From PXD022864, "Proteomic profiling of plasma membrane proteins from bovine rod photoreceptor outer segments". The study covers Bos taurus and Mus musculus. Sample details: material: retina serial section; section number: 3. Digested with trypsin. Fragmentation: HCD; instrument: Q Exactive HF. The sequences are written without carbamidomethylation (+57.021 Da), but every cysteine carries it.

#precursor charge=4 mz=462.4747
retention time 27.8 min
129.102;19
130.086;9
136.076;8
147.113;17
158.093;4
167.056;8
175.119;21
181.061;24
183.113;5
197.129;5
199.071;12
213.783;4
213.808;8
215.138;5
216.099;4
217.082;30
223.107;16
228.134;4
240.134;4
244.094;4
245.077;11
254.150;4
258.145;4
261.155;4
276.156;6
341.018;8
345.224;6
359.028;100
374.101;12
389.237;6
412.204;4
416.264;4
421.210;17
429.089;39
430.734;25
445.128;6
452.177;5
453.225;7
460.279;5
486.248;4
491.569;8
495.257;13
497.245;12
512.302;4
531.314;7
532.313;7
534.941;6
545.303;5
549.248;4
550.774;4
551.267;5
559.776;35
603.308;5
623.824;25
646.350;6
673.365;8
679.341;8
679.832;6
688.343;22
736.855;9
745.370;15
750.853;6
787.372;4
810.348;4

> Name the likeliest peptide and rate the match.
{"DELNEKEETREEAVR": 0.99}

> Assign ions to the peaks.
158.093: y1-NH3, 175.119: y1, 217.082: a2, 245.077: b2, 345.224: y3, 430.734: y7^2+, 486.248: y8-H2O^2+, 495.257: y8^2+, 497.245: y12^3+, 534.941: y13^3+, 550.774: y9-H2O^2+, 551.267: y9-NH3^2+, 559.776: y9^2+, 603.308: y5, 623.824: y10^2+, 679.341: y11-H2O^2+, 679.832: y11-NH3^2+, 688.343: y11^2+, 736.855: y12-NH3^2+, 745.370: y12^2+

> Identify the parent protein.
Retinaldehyde-binding protein 1 (RLBP1, P10123, Bos taurus), residues 50 to 64; the same sequence is also encoded elsewhere (other genes: 1).

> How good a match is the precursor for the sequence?
The calculated m/z equals 462.4749; accordingly, the error equals -0.4 ppm.